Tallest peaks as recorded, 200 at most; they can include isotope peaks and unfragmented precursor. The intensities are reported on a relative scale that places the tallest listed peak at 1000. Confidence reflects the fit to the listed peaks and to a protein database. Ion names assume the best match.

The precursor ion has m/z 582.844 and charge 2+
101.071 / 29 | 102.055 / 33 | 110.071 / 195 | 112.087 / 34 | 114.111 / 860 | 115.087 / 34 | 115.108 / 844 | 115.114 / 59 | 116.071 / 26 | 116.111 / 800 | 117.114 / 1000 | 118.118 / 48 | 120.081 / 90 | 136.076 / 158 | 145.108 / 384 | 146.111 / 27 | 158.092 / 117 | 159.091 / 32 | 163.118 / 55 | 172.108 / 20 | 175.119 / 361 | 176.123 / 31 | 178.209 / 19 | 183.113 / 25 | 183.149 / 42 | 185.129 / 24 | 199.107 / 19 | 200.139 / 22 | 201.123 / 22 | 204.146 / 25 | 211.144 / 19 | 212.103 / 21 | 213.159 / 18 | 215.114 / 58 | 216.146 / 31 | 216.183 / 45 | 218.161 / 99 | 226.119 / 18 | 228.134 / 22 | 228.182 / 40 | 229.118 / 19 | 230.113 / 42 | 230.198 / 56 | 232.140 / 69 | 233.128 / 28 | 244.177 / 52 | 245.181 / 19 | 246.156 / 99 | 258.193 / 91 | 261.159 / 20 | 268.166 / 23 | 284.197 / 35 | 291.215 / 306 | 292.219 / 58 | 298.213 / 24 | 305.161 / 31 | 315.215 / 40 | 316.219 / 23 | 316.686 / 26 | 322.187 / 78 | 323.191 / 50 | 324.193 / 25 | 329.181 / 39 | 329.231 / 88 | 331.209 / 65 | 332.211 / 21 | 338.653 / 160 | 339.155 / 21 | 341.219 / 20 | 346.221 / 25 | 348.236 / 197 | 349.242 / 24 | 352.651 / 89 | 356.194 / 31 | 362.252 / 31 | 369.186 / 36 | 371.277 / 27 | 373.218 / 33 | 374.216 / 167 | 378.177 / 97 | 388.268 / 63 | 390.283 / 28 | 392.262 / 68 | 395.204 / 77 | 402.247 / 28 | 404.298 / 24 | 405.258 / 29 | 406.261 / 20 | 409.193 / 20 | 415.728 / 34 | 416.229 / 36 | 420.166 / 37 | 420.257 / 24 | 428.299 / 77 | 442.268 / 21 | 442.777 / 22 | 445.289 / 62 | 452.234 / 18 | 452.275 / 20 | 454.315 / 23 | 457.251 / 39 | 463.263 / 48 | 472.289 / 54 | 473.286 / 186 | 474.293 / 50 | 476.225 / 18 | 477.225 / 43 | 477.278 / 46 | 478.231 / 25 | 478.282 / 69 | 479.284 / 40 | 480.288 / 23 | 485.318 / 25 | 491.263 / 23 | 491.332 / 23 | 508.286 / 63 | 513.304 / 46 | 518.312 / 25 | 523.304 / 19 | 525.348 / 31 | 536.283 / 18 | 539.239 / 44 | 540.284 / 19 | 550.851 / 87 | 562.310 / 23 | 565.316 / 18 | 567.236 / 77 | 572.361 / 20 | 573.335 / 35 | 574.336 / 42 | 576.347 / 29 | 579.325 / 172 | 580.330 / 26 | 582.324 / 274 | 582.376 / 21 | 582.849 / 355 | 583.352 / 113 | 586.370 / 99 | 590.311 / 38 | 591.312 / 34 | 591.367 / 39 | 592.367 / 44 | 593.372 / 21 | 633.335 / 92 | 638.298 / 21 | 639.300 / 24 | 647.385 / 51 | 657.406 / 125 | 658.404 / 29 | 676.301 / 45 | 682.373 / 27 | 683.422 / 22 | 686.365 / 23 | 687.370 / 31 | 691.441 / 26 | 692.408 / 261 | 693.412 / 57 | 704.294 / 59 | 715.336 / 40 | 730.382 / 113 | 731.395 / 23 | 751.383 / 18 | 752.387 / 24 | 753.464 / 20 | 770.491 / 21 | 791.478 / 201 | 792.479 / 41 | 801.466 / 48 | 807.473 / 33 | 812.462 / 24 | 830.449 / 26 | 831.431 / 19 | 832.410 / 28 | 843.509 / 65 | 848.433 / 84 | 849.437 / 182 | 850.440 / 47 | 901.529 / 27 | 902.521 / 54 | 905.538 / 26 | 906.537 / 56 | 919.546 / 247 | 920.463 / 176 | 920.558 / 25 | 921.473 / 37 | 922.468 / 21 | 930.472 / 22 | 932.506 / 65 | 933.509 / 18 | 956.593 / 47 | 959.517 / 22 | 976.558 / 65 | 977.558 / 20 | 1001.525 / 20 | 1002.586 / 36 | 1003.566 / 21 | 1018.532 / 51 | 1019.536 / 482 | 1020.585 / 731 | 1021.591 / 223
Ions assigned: 175.12 [y1]; 232.14 [y2]; 395.20 [y3]; 508.29 [y4]; 579.33 [y5]; 692.41 [y6]; 791.48 [y7]; 919.55 [y8]; 246.16 [b1]; 374.22 [b2]; 473.29 [b3]; 586.37 [b4]; 657.41 [b5]; 770.49 [b6]; 158.09 [y1-17]; 215.11 [y2-17]; 378.18 [y3-17]; 491.26 [y4-17]; 902.52 [y8-17]; 753.46 [b6-17]; 218.16 [a1]; 346.22 [a2]; 445.29 [a3]; 574.34 [precursor-17(2+)]; 582.85 [precursor(2+)]; 284.20 [internal-VLA]; 298.21 [internal-LAL]; 341.22 [internal-QVL]; 101.07 [imm Q]; 112.09 [imm R-17]; 136.08 [imm Y]; 145.11 [cleaved tag]; 114.11 [reporter]; 115.11 [reporter]; 115.11 [reporter]; 116.11 [reporter]; 117.11 [reporter]; 118.12 [reporter M+1]; 146.11 [cleaved tag M+1]; 176.12 [y1 M+1]; 474.29 [b3 M+1]; 580.33 [y5 M+1]; 583.35 [precursor(2+) M+1]; 658.40 [b5 M+1]; 693.41 [y6 M+1]; 792.48 [y7 M+1]
Ranked matches:
1. (itraq4)-TQVLALYGR (0.99)
Elemental formula: C50[13C]3H89N14[15N]O14
Share of listed intensity explained: 49%
Bonds covered: 8 of 8
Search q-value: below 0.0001
Protein: Epididymal-specific lipocalin-9 (Lcn9, Q9D267)
Precursor neutral mass: 1163.673 Da
Order not fixed by the main ion series: none

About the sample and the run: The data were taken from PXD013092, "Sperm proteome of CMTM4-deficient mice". The sample was prepared from Mus musculus. Conditions of this sample: material: sperm; itraq mix: Cmtm4 knockout and wild type. Digestion was done with trypsin. The instrument used was Q Exactive.